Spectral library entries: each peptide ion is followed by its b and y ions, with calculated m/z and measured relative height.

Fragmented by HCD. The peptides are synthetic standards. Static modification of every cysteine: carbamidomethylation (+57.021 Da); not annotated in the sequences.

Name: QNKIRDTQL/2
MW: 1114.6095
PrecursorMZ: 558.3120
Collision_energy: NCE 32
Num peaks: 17
132.1019 210 y1
243.1088 150 b2
260.1605 140 y2
361.2082 70 y3
428.7354 669 b7^2+
437.2613 180 y7^2+
476.2351 70 y4
492.7647 649 b8^2+
494.2827 150 y8^2+
632.3362 679 y5
640.3889 60 b5
745.4203 999 y6
755.4158 160 b6
856.4636 280 b7
873.5153 929 y7
984.5221 90 b8
987.5582 190 y8

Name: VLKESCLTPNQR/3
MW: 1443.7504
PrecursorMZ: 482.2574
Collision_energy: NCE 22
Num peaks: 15
213.1598 70 b2
257.6403 260 y4^2+
308.1641 80 y5^2+
359.1836 50 b6^2+
415.7257 70 b7^2+
417.2205 30 y3
466.2495 300 b8^2+
514.2732 999 y4
615.3209 160 y5
616.8062 150 y10^2+
673.3483 70 y11^2+
717.3600 80 b6
728.4050 30 y6
830.4440 70 b7
931.4918 40 b8

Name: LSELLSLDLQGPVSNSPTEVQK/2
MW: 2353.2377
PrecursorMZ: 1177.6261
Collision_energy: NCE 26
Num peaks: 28
147.1128 20 y1
201.1234 20 b2
275.1714 110 y2
330.1660 120 b3
374.2398 100 y3
443.2500 220 b4
556.3341 120 b5
643.3661 90 b6
701.3828 250 y6
756.4502 60 b7
788.4149 150 y7
871.4771 190 b8
902.4578 100 y8
956.5048 30 y18^2+
984.5612 90 b9
989.4898 290 y9
1112.6198 150 b10
1169.6412 140 b11
1185.6110 350 y11
1242.6324 999 y12
1365.7625 30 b13
1370.6910 220 y13
1483.7751 180 y14
1598.8020 230 y15
1653.8694 30 b16
1711.8861 80 y16
1798.9181 150 y17
1981.0125 30 b19

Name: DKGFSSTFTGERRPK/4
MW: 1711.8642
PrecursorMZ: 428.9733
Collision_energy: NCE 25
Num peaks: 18
147.1128 10 y1
244.1292 20 b2
268.1292 30 b5^2+
278.6875 30 y4^2+
301.1506 10 b3
330.8542 90 y8^3+
364.5367 80 y9^3+
371.7196 60 y6^2+
393.5474 30 y10^3+
422.2434 509 y7^2+
448.2191 140 b4
495.7776 999 y8^2+
535.2511 90 b5
546.3015 669 y9^2+
589.8174 290 y10^2+
622.2831 60 b6
633.3335 40 y11^2+
723.3308 30 b7

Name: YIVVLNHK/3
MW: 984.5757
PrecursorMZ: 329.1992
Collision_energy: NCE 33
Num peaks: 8
147.1128 999 y1
277.1547 320 b2
284.1717 629 y2
376.2231 70 b3
398.2146 490 y3
511.2987 589 y4
610.3671 490 y5
709.4355 90 y6

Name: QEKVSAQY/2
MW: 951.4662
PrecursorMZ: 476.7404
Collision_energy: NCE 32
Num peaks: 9
182.0812 999 y1
258.1085 70 b2
310.1397 70 y2
485.2718 80 b4
572.3038 40 b5
643.3409 320 b6
695.3723 80 y6
771.3995 70 b7
824.4149 40 y7

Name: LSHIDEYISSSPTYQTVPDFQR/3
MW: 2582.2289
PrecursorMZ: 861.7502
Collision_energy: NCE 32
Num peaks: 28
175.1190 70 y1
201.1234 20 b2
303.1775 30 y2
331.6665 100 y5^2+
338.1823 130 b3
381.2007 20 y6^2+
450.2459 260 y3
451.2664 90 b4
486.2453 30 b8^2+
529.7613 20 b9^2+
565.2729 50 y4
566.2933 80 b5
573.2773 70 b10^2+
662.3256 999 y5
676.3357 60 y11^2+
695.3359 120 b6
761.3940 220 y6
858.3992 320 b7
862.4418 509 y7
971.4833 190 b8
990.5003 200 y8
1058.5153 60 b9
1145.5474 30 b10
1153.5636 100 y9
1232.5793 70 b11
1254.6113 50 y10
1351.6641 90 y11
1430.6798 20 b13

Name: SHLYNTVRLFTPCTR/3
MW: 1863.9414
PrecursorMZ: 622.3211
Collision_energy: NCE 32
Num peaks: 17
175.1190 110 y1
225.0982 619 b2
276.1666 20 y2
338.1823 160 b3
486.2565 20 b8^2+
501.2456 20 b4
533.2501 70 y4
575.3135 30 y9^2+
625.8373 40 y10^2+
634.2977 30 y5
682.8588 120 y11^2+
764.3904 739 y12^2+
781.3661 50 y6
820.9325 999 y13^2+
889.4620 30 y14^2+
894.4502 50 y7
971.5057 20 b8

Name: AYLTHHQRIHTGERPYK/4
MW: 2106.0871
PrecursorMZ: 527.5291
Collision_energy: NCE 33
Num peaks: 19
147.1128 220 y1
235.1077 340 b2
407.2289 50 y3
425.7245 60 y7^2+
507.9393 220 y12^3+
553.6256 569 y13^3+
587.3082 529 y14^3+
625.0029 999 y15^3+
628.8466 110 y10^2+
629.3336 110 b10^2+
654.3345 40 b16^3+
679.3573 390 y16^3+
692.8759 310 y11^2+
749.3940 110 y6
761.4053 689 y12^2+
829.9348 140 y13^2+
850.4418 120 y7
880.4586 100 y14^2+
987.5007 40 y8

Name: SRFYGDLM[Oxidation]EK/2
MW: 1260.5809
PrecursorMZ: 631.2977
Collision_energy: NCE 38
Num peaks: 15
147.1128 140 y1
244.1404 50 b2
276.1554 80 y2
363.6639 30 b6^2+
391.2088 10 b3
420.2060 20 b7^2+
423.1908 30 y3
536.2748 30 y4
554.2722 30 b4
611.2936 40 b5
708.3232 20 y6
726.3206 999 b6
839.4046 270 b7
871.3866 10 y7
986.4400 20 b8